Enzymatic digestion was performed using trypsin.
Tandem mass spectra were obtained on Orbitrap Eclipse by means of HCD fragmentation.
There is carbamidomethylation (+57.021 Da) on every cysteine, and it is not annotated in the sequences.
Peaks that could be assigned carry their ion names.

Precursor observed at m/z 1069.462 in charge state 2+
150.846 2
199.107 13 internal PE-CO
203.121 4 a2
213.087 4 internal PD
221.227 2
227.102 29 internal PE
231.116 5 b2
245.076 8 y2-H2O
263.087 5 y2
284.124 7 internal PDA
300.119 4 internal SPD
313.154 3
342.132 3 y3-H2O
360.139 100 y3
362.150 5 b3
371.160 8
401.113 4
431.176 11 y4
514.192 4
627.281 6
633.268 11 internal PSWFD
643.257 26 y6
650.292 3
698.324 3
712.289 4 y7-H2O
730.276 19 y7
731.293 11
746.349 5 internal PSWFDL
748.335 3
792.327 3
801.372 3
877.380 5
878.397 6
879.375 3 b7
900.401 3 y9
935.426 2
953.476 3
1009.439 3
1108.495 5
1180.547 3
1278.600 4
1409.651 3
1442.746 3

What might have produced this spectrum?
MVMPSWFDLMGLSPDAPED (almost certain)

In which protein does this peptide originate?
palmitoyl-protein hydrolase (LOC100759021, A0A3L7I8J4), residues 70 to 88; it is shared, with other genes numbering 1.

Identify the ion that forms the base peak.
m/z 360.139 is identified as y3, representing the last 3 residues (PED), charge 1+.